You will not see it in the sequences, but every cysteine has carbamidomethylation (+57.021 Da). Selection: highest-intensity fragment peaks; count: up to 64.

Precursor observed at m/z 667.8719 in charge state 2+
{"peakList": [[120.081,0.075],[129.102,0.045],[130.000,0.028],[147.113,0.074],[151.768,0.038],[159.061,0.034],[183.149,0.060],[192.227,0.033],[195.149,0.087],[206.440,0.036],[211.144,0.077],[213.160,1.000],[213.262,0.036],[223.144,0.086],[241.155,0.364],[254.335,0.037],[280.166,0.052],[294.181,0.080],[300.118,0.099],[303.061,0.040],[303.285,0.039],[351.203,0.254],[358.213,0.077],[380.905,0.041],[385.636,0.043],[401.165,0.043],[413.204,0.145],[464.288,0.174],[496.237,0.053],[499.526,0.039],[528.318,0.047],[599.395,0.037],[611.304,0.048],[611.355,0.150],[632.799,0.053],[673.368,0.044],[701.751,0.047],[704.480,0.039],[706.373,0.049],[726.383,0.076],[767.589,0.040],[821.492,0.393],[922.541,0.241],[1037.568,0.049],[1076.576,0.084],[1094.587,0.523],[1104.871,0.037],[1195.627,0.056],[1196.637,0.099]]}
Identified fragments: 147.11 y1; 294.18 y2; 351.20 y3; 464.29 y4; 611.36 y5; 821.49 y7; 922.54 y8; 1037.57 y9; 1094.59 y10; 1195.63 y11; 241.16 b2; 413.20 b4; 611.30 b6; 129.10 y1-18; 1076.58 y10-18; 223.14 b2-18; 280.17 b3-18; 496.24 b5-18; 706.37 b7-18; 213.16 a2; 183.15 internal-PL-28; 211.14 internal-PL; 358.21 internal-PLF; 528.32 internal-PLFIG; 120.08 F immonium
Candidates: {"[+26.0157]-ITGDTPLFIGFK": 0.75}
Observed mass: 1333.729 Da

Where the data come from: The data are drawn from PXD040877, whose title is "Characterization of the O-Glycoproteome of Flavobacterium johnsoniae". The sample is from Flavobacterium johnsoniae UW101. The sample: strain: UW101; extract: SDS-PAGE gel bands, trypsin digest. Enzymatic digestion was performed using trypsin. Analysis was carried out on Orbitrap Fusion Lumos.